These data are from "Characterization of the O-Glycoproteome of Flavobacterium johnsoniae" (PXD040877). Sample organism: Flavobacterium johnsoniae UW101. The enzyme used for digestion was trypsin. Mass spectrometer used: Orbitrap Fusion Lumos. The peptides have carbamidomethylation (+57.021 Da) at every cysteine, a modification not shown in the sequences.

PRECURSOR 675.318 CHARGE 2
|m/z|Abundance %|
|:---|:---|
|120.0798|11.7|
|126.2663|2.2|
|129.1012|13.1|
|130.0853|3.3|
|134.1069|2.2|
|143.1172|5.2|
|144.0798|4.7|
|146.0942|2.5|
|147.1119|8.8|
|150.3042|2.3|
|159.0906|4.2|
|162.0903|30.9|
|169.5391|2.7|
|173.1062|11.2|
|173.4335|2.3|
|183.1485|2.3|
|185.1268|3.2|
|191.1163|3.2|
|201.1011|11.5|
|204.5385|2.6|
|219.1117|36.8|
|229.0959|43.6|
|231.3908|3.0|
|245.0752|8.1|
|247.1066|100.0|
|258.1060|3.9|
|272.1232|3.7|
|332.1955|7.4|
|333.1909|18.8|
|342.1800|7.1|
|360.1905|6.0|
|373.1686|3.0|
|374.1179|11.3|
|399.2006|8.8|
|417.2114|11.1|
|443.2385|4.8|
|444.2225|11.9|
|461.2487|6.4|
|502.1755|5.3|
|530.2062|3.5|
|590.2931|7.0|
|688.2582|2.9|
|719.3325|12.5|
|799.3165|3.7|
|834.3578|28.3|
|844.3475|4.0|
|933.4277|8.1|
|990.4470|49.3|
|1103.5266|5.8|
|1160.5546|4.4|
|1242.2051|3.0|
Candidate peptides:
1. (+42.01)-FGIGVDEEQWK | 0.80
Precursor neutral mass: 1348.621 Da
Peak annotations:
| m/z | ion |
|---|---|
| 247.1066 | b2 |
| 990.4470 | y8 |
| 229.0959 | b2-H2O |
| 219.1117 | a2 |
| 162.0903 | a1 |
| 834.3578 | y6 |
| 333.1909 | y2 |
| 129.1012 | y1-H2O |
| 719.3325 | y5 |
| 444.2225 | y3-NH3 |
| 120.0798 | immonium F |
| 374.1179 | internal-DEE |
| 417.2114 | b4 |
| 399.2006 | b4-H2O |
| 147.1119 | y1 |
| 245.0752 | internal-DE |
| 933.4277 | y7 |
| 332.1955 | a3 |
| 342.1800 | b3-H2O |
| 590.2931 | y4 |
| 461.2487 | y3 |
| 360.1905 | b3 |
| 1103.5266 | y9 |
| 502.1755 | internal-DEEQ |
| 443.2385 | y3-H2O |
| 1160.5546 | y10 |
| 159.0906 | immonium W |
| 258.1060 | internal-EQ |
| 272.1232 | internal-GVD |
| 130.0853 | y1-NH3 |